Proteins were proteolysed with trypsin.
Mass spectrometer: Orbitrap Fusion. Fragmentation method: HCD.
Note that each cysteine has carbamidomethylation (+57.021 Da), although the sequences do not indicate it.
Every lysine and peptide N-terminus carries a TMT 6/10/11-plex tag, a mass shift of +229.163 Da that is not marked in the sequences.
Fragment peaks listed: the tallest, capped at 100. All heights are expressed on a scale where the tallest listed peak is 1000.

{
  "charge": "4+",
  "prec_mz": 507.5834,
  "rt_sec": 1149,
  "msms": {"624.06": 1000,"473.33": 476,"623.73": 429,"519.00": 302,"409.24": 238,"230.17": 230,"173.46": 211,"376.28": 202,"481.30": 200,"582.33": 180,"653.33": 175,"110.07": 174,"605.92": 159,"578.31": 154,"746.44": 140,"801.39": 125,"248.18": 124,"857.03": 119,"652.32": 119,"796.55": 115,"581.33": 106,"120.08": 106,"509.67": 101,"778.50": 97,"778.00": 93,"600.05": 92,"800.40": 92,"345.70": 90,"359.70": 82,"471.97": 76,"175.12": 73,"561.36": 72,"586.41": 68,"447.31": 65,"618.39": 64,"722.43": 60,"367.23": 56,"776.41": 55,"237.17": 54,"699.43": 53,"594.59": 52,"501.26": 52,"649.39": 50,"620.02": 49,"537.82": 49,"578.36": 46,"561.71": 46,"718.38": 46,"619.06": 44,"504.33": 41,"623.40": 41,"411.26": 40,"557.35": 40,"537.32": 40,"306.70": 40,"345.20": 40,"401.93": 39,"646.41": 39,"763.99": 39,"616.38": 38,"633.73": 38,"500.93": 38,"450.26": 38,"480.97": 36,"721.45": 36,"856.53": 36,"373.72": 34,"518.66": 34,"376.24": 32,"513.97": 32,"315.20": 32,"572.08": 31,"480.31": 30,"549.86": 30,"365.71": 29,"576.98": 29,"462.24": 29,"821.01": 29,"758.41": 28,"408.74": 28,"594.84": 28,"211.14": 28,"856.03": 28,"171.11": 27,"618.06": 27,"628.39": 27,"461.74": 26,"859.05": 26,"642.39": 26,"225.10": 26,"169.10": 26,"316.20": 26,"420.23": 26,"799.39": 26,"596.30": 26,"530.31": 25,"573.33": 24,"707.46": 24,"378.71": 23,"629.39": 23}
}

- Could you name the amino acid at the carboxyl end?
  Lysine [K].

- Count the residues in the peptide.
  Length: 10 residues.

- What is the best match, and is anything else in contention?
  DKDGKPLLPK
Est. probability: 98%

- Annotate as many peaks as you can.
  y_2 = 473.33; b_8(3+) = 519.00; b_3(2+) = 409.24; tag ion = 230.17; y_1 = 376.28; b_7(3+) = 481.30; y_7(2+) = 605.92; y_5 = 796.55; b_8(2+) M+1 = 778.50; b_8(2+) = 778.00; y_3 = 586.41; y_2(2+) = 237.17; y_9(3+) = 561.71; b_5(3+) = 411.26; b_1 = 345.20; b_5(2+) = 616.38; b_7(2+) = 721.45; int. KDG = 530.31
Likely interfering peptide: GYQPTPAMAK (3+), giving y_2 = 447.31; b_2 = 450.26; b_3 = 578.31; y_3 = 578.36; y_4 = 649.39; y_5 = 746.44; b_5 = 776.41